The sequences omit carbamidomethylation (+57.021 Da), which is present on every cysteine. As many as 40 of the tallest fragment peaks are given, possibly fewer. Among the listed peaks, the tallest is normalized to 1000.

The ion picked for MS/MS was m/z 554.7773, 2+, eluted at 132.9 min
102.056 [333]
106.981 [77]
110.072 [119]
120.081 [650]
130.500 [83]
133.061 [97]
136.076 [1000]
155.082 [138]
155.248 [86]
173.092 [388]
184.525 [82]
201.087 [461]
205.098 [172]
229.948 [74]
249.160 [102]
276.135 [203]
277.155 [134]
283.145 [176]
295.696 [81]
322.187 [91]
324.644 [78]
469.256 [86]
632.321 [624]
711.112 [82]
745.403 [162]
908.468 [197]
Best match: AEYLYFFR (0.99)
Formula: C56H73N11O13
Mass error: +1.0 ppm
Explained intensity: 73%
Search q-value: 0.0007
From protein: Eukaryotic translation initiation factor 3 subunit E (EIF3E, P60228)
Residues: 148-155
Protein's organism: Homo sapiens
Neutral mass: 1107.540 Da
Specificity: one end was not made by the enzyme
Peak annotations:
  322.187 y2
  469.256 y3
  632.321 y4
  745.403 y5
  908.468 y6
  201.087 b2
  173.092 a2
  249.160 YL-CO internal
  277.155 YL internal
  102.056 Imm-E
  120.081 Imm-F
  136.076 Imm-Y

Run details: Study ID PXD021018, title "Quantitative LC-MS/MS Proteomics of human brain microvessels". Organism of origin: Homo sapiens. Proteins were subjected to digestion with trypsin. Fragment spectra were generated by HCD and measured on Q Exactive HF.